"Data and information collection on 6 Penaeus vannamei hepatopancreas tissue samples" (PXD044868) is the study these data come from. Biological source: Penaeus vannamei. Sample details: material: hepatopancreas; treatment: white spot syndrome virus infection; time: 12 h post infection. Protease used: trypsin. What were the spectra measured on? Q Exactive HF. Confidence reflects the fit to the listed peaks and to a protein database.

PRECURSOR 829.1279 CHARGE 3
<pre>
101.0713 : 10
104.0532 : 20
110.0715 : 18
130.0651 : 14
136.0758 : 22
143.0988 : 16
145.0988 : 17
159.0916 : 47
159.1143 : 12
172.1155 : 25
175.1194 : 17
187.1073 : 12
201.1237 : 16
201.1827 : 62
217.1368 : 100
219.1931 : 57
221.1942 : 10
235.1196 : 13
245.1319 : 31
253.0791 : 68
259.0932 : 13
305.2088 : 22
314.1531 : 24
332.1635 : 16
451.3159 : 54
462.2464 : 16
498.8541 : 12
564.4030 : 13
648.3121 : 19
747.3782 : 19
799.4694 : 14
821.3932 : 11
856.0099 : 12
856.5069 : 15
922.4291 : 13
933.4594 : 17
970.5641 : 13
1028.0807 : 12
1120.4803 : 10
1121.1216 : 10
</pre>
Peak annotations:
y1 +K[iTRAQ8plex]	451.3159
y2 +L	564.4030
y3++ +K[iTRAQ8plex]	498.8541
y8++	799.4694
y9++ +L	856.0099
y11++ +TQ	970.5641
y12++ +D	1028.0807
y14++ +SV	1121.1216
b2 +MI	245.1319
b3 +S	332.1635
b3-H2O	314.1531
a2	217.1368
imm(Q)	101.0713
imm(M)	104.0532
y9++ isotope	856.5069
Candidates:
* MISVDTQLEDEIDK[iTRAQ8plex]LK[iTRAQ8plex] (confidence 99%)
Modified residues: an iTRAQ 8-plex tag on K14 and an iTRAQ 8-plex tag on K16 | Molecular formula: C94[13C]14H185N25[15N]2O36S | Precursor mass error: +0.5 ppm | Cleavages seen: 9 of 15 | From protein: Uncharacterized protein (C7M84_009863, A0A423T5J3) | Location: 178-193 | Precursor neutral mass: 2484.362 Da | Order taken from the database: M1-I2, T6-Q7, E9-D13